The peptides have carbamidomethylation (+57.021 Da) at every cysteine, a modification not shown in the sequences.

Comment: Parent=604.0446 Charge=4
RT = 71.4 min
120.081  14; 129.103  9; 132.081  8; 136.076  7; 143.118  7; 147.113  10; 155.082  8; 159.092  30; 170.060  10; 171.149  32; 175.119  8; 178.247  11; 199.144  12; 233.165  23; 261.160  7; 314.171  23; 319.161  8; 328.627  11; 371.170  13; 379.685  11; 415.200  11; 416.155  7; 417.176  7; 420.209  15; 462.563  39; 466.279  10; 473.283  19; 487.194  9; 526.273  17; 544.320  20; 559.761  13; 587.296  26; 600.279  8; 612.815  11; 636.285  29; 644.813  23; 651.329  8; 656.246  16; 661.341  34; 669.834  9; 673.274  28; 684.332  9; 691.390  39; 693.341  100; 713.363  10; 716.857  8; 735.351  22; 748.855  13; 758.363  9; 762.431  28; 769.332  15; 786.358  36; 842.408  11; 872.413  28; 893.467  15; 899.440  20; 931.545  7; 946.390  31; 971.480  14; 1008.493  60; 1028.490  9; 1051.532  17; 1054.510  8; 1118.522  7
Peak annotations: 147.113 [y1 +K] | 319.161 [y3 +GD] | 420.209 [y4 +T] | 636.285 [y6 +SE] | 735.351 [y7 +V] | 872.413 [y8 +H] | 971.480 [y9 +V] | 1118.522 [y10 +M(ox)] | 559.761 [y10++] | 644.813 [y12++ +GI] | 693.341 [y13++ +P] | 462.563 [y13+++] | 673.274 [b5] | 786.358 [b6 +I] | 899.440 [b7 +L] | 1028.490 [b8 +E] | 129.103 [y1-H2O] | 1054.510 [y10-CH4SO] | 612.815 [y12-CH4SO++] | 661.341 [y13-CH4SO++] | 684.332 [y13-H2O++] | 748.855 [y14-H2O++] | 758.363 [a6] | 155.082 [PG internal] | 415.200 [PGIM(ox) internal] | 416.155 [YHD internal] | 487.194 [AYHD internal] | 651.329 [PGIM(ox)VH internal] | 136.076 [imm. Y] | 159.092 [imm. W]
Best candidate: WAYHDILEPGIM(ox)VHVSETGDK
Assignment confidence: 99%
Mods: oxidation on M12
Explained intensity: 51%
Further peaks fit a co-eluting peptide: VVDMAFAGGLAR, charge 2, m/z 603.82; its peaks: 175.119 [y1] | 199.144 [b2] | 314.171 [b3] | 473.283 [y5] | 544.320 [y6] | 691.390 [y7] | 762.431 [y8] | 893.467 [y9] | 1008.493 [y10]

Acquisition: Sample species: Moorella thermoacetica ATCC 39073. Proteomics of the Moorella thermoacetica-CdS photosynthetic biohybrid system, aiming to clarify electron transport, CO2 fixation and energy production. Conditions of this sample: strain: ATCC 39073. The proteins underwent trypsin digestion. The instrument in this experiment was Orbitrap Fusion Lumos; ions were fragmented by HCD.